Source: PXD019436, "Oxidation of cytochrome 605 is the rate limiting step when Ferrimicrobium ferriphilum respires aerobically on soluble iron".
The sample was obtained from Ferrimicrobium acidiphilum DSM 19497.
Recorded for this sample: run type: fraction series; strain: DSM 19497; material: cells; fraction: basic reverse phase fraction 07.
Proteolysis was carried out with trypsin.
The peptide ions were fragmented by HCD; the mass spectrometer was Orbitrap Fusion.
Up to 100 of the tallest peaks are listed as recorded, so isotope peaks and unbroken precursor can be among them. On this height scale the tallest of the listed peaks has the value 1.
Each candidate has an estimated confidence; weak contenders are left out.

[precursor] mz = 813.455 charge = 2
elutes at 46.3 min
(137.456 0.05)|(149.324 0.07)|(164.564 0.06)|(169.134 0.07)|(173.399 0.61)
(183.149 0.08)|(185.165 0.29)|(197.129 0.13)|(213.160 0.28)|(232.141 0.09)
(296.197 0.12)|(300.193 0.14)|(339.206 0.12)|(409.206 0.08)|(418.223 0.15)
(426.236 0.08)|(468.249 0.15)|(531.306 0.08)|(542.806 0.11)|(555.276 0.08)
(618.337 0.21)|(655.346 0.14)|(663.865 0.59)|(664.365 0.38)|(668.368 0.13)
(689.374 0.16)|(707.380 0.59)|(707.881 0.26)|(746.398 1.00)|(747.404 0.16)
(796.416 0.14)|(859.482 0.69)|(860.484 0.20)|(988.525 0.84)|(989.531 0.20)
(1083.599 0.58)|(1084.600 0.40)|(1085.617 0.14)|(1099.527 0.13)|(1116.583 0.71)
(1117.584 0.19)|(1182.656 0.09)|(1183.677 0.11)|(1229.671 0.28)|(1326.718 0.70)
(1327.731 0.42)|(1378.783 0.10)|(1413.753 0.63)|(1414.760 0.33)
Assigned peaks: 185.165 [a2+]; 213.160 [b2+]; 232.141 [y2+]; 300.193 [b3+]; 339.206 [int. PLQ]; 418.223 [y3+]; 426.236 [int. SPLQ]; 468.249 [int. PLQE]; 531.306 [y4+]; 618.337 [y5+]; 655.346 [y12-NH3++]; 663.865 [y12++]; 664.365 [y12++ 13C]; 689.374 [y6+]; 707.380 [y13++]; 707.881 [y13++ 13C]; 746.398 [y7+]; 747.404 [y7+ 13C]; 859.482 [y8+]; 860.484 [y8+ 13C]; 988.525 [y9+]; 989.531 [y9+ 13C]; 1116.583 [y10+]; 1117.584 [y10+ 13C]; 1229.671 [y11+]; 1326.718 [y12+]; 1327.731 [y12+ 13C]; 1413.753 [y13+]; 1414.760 [y13+ 13C]
Best candidate: VISPLQELGASIWGR, probability 0.99
Mods: none | Molecular formula: C74H120N20O21 | Theoretical neutral mass: 1624.8937 Da | Share of listed intensity explained: 75% | Backbone bonds with an ion: 12 of 14 | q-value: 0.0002 | Species: Ferrimicrobium acidiphilum | Precursor neutral mass: 1624.895 Da